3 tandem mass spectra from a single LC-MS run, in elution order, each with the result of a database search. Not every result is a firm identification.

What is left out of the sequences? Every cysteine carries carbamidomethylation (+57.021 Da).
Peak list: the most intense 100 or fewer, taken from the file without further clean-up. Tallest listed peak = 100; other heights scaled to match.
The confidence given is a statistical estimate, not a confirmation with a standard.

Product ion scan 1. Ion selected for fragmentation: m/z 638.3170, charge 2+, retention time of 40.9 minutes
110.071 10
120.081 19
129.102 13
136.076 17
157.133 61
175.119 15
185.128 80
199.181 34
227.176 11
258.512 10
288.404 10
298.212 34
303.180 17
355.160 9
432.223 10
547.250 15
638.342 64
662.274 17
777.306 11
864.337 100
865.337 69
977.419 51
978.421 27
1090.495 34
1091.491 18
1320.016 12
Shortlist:
- AILISDDDEQR at M+1, probability 99%
PTMs: none; Intensity explained: 79%; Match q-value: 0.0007; Measured neutral mass: 1274.619 Da (M+1 peak)
Interpreted peaks: a2 = 157.133, y1 = 175.119, b2 = 185.128, internal IL-CO = 199.181, internal IL = 227.176, b3 = 298.212, y2 = 303.180, y3 = 432.223, y4 = 547.250, y5 = 662.274, y6 = 777.306, y7 = 864.337, y7 isotope = 865.337, y8 = 977.419, y8 isotope = 978.421, y9 = 1090.495, y9 isotope = 1091.491

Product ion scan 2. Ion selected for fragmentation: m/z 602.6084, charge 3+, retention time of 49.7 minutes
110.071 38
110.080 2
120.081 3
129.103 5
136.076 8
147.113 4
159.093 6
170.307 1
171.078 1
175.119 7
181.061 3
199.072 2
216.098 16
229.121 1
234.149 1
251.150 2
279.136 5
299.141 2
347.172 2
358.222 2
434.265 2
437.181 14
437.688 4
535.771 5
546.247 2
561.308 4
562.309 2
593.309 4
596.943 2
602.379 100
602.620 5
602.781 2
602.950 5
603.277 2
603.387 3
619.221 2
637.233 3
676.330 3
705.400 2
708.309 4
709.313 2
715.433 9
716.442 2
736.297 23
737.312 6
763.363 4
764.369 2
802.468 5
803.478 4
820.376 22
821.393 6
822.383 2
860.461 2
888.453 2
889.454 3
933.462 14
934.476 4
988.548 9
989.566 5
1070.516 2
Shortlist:
- M[+15.9949]NEYT[-18.0106]VHLGSDTLGDR, probability 45%
- M[+15.9949]NE[-18.0106]YTVHLGSDTLGDR, probability 40%
Positional isomers that this scan does not fully resolve.
Measured neutral mass: 1804.803 Da
Interpreted peaks, taking the likeliest candidate: H immonium = 110.071, Y immonium = 136.076, y1 = 175.119, internal HL = 251.150, y3 = 347.172, b7++ = 437.181, y10++ = 535.771, y5 = 561.308, y5 isotope = 562.309, prec-NH3+++ = 596.943, b5-H2O = 619.221, b5 = 637.233, y6 = 676.330, a6 = 708.309, a6 isotope = 709.313, b6 = 736.297, y7 = 763.363, y7 isotope = 764.369, y8 = 820.376, y15-NH3++ = 821.393, y9 = 933.462, y10 = 1070.516

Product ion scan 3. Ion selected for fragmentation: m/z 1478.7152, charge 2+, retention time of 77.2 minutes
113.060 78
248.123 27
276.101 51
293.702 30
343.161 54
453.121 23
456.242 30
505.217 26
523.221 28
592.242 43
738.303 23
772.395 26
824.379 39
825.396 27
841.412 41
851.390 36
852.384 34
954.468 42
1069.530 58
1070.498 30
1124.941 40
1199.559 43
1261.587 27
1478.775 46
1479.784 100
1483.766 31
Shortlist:
- LDNLQQEIDFLTALYQAELSQM[+15.9949]QTQ, probability 90%
PTMs: oxidation on M22; Intensity explained: 47%; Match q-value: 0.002; Measured neutral mass: 2955.416 Da
Interpreted peaks: y2 = 248.123, internal QM[+15.9949] = 276.101, b3 = 343.161, b4 = 456.242, y4-H2O = 505.217, y4 = 523.221, y6 = 738.303, b7-NH3 = 824.379, b7 = 841.412, y7 = 851.390, b9 = 1069.530, b10-NH3 = 1199.559, b13-H2O = 1483.766

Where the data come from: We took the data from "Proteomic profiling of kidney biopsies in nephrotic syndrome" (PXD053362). Sample origin: Homo sapiens. Sample conditions: material: laser-microdissected kidney biopsy tissue (FFPE); clinical group: idiopathic nephrotic syndrome. Digestion of the proteins employed trypsin. Instrument: Orbitrap Exploris 480 (fragmentation by HCD).